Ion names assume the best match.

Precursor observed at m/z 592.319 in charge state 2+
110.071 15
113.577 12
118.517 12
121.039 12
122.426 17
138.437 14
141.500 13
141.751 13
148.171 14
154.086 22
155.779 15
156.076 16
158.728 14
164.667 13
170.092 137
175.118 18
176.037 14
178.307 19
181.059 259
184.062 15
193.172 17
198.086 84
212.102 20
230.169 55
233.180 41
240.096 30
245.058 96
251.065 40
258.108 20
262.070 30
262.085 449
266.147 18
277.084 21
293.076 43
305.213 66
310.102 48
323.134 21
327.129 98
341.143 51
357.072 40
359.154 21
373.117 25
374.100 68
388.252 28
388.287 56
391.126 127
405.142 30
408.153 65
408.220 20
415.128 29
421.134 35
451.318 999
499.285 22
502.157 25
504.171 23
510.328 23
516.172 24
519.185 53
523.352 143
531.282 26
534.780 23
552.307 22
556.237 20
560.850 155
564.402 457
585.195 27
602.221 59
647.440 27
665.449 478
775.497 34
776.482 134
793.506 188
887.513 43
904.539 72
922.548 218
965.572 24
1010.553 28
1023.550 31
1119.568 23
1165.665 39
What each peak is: y1 +K[TMTpro] 451.318, y2 +I 564.402, y3 +T 665.449, y4 +Q 793.506, y5 +E 922.548, b2 +NM[Oxidation] 262.085, b3 +E 391.126, b4 +Q 519.185, y3-H2O 647.440, y4-H2O 775.497, y4-NH3 776.482, y4-H2O²⁺ 388.252, y5-H2O 904.539, b2-CH4SO 198.086, b2-NH3 245.058, b3-CH4SO 327.129, b3-H2O 373.117, b3-NH3 374.100, b4-NH3 502.157, b5-CH4SO 556.237, b5-H2O 602.221, int EQ-H2O 240.096, int EQ 258.108, int M[Oxidation]E 277.084, int EQT-H2O 341.143, int EQT 359.154, int M[Oxidation]EQ 405.142, intact tag 305.213
Sequences that fit:
1. NM[Oxidation]EQTIK[TMTpro] (confident)
Mods: oxidation on M2 and a TMTpro tag on K7
Theoretical neutral mass: 1182.6239 Da
Intensity explained: 67%
Measured neutral mass: 1182.623 Da
Order taken from the database: N1-M2

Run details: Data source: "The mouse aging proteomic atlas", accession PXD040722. Origin (species): Mus musculus. enzyme=trypsin. Spectrometer: Orbitrap Fusion Lumos.